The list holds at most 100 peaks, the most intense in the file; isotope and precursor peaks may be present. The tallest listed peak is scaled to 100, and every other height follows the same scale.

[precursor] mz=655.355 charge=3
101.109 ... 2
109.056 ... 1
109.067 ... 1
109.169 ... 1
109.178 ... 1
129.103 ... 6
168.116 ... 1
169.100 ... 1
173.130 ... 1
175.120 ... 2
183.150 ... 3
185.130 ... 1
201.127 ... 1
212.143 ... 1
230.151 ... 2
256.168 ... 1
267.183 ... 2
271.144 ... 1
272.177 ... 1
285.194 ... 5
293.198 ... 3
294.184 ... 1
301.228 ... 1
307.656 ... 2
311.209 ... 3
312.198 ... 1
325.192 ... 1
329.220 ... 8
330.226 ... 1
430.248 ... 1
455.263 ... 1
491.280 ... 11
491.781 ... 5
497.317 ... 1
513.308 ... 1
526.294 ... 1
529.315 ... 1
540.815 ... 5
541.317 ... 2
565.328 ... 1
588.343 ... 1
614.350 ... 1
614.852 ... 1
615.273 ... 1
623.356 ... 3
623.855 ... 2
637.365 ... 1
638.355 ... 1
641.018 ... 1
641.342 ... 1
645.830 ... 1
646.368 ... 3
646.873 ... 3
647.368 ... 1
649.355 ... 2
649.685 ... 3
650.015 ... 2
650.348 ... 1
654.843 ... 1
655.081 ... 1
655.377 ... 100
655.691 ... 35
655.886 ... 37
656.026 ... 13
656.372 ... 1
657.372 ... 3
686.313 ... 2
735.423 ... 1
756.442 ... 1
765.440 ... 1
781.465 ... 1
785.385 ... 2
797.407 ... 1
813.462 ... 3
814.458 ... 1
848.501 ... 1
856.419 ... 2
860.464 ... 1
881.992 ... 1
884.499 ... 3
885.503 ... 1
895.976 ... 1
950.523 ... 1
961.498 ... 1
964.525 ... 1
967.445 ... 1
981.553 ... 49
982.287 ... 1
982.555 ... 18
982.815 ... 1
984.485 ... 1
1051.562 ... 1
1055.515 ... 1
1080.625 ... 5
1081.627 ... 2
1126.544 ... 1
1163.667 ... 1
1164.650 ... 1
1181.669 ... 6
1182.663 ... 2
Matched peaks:
* 175.120 = y1
* 307.656 = b5 2+
* 491.280 = y4-NH3
* 526.294 = y10 2+
* 565.328 = y5
* 649.355 = p-H2O 3+
* 649.685 = p-NH3 3+
* 650.015 = p-NH3 3+ M+1
* 650.348 = p-NH3 3+ M+2
* 765.440 = y7
* 797.407 = b15 2+
* 950.523 = y9
* 1051.562 = y10
Best match: ARDRDTVVTGQSLGHPVR - 0.90
Mods: none | Chemical formula: C81H138N30O27 | Share of listed intensity explained: 6% | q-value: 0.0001 | Protein: Probable nitronate monooxygenase (DEACI_0862, A0A8S0W9N1) | Protein positions: 222-239 | Protein's organism: Acididesulfobacillus acetoxydans | Stretches of unproven order: A1-D5, T6-V8, G10-Q11, S12-L13, G14-H15, P16-V17
Likely co-fragmented peptide: KTVPAGVQVSAPR/2 at m/z 655.38, with b2 230.151, b3 329.220, y5 529.315, y6 657.372, y7 756.442, b8 781.465, y8 813.462, y9 884.499, y10 981.553, y11 1080.625, y12 1181.669

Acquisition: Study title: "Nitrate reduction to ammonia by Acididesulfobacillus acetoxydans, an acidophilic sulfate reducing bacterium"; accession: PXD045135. Origin (species): Acididesulfobacillus acetoxydans. Experimental condition: strain: DSM 29876; material: cells; medium: anoxic basal medium with glycerol and yeast extract; time: mid-exponential phase; treatment: sulfate as electron acceptor (20 mM sulfate). Proteolysis: trypsin. Recorded with HCD fragmentation (instrument: Orbitrap Exploris 480).